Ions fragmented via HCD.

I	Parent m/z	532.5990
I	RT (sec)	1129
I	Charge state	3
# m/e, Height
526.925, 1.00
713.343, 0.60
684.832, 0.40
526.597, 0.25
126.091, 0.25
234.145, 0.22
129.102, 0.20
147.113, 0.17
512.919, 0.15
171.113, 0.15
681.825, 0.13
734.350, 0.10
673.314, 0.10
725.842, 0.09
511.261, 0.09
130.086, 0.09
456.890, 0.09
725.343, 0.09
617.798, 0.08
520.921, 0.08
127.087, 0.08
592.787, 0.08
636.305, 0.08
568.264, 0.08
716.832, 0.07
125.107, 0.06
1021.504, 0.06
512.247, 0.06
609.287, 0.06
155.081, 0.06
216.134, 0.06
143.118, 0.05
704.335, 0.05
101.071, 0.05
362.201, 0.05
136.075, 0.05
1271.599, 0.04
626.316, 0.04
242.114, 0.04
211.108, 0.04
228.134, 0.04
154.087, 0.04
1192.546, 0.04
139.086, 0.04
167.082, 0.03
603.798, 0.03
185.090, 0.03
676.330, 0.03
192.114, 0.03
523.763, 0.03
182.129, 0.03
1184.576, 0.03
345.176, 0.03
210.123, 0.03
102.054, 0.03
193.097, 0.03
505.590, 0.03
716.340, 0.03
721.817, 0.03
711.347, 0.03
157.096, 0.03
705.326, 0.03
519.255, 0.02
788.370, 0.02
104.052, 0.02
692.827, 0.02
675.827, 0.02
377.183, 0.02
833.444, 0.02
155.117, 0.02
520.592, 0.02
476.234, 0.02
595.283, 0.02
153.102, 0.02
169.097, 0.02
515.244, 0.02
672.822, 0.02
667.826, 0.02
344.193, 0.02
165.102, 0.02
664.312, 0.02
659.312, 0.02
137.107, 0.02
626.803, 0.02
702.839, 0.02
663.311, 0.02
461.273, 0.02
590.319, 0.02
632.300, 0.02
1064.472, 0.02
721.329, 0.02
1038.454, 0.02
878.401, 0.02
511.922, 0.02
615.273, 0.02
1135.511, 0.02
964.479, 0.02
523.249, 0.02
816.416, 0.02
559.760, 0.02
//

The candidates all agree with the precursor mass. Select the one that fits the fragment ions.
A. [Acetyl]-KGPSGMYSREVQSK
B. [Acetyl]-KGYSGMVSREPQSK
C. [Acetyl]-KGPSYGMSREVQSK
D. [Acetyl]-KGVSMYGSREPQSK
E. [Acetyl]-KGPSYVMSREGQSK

Which one? C, [Acetyl]-KGPSYGMSREVQSK. The b and y ions that match come to 19 for A, 10 for B, 23 for C, 10 for D and 16 for E.

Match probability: 99%
What each peak is:
101.071 immonium Q
102.054 immonium E
104.052 immonium M
127.087 internal GP-CO
129.102 y1-H2O
130.086 y1-NH3
136.075 immonium Y
143.118 a1
147.113 y1
155.081 internal GP
157.096 internal PS-CO
167.082 internal PS-H2O
171.113 b1
185.090 internal PS
210.123 b2-H2O
211.108 b2-NH3
216.134 y2-H2O
228.134 b2
234.145 y2
242.114 internal GPS
344.193 y3-H2O
345.176 y3-NH3
362.201 y3
456.890 y12+++
461.273 y4
511.261 y9++
526.597 prec-H2O+++
526.925 prec-NH3+++
559.760 b10-NH3++
568.264 b10++
590.319 y5
592.787 y10++
609.287 b11-NH3++
615.273 b6-NH3
617.798 b11++
632.300 b6
636.305 y11++
672.822 b12-H2O++
673.314 b12-NH3++
675.827 y12-H2O++
676.330 y12-NH3++
681.825 b12++
684.832 y12++
704.335 y13-H2O++
713.343 y13++
716.340 b13-H2O++
716.832 b13-NH3++
725.343 b13++
725.842 b13++ M+1
816.416 y7-NH3
833.444 y7
964.479 y8
1021.504 y9
1135.511 b10
1184.576 y10
1271.599 y11